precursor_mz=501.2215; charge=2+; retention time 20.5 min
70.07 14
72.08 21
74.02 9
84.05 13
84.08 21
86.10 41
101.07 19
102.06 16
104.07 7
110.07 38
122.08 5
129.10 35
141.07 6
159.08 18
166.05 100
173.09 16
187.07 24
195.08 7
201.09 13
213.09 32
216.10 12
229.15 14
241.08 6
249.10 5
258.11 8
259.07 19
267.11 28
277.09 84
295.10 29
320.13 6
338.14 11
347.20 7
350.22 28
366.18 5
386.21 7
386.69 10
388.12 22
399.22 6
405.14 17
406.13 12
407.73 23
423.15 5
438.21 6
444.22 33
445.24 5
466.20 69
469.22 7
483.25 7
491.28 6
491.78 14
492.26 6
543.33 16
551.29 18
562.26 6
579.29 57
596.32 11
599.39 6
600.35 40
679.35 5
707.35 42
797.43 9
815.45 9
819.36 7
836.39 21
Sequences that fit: {"HEAQIQEM(ox)": "99%"}
Mods: oxidation on M8; Elemental formula: C40H64N12O16S; Intensity explained: 56%; Bond coverage: 6 of 7; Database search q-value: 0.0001; Protein's organism: Homo sapiens; Measured neutral mass: 1000.428 Da; Order not shown by the fragments: H1-E2
Labelled peaks:
- y1, 166.05
- y2-18, 277.09
- b4, 466.20
- b5, 579.29
- b6, 707.35
- Imm-L/I, 86.10
- Imm-H, 110.07
- y2, 295.10
- b2, 267.11
- b7, 836.39
- Imm-Q, 101.07
- a5, 551.29
- y3-18, 405.14
- Imm-E, 102.06
- EA-28 internal, 173.09
- Imm-E-18, 84.05
- EA internal, 201.09
- y3-17, 406.13
- b3, 338.14
- QE internal, 258.11
- b7-17, 819.36
- b3-18, 320.13
- b5-17, 562.26
- a6, 679.35
- b2-18, 249.10
- y3, 423.15

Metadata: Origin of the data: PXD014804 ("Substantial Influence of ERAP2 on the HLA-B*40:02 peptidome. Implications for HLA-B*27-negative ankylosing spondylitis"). The material is from Homo sapiens. Sample conditions: strain: HMy2.C1R transfected with HLA-B*40:02; material: B lymphoblastoid cells; extract: HLA class I-bound peptides (W6/32 immunoaffinity, acid elution). The peptides were analyzed without enzymatic digestion. Fragment spectra were generated by HCD and measured on Q Exactive.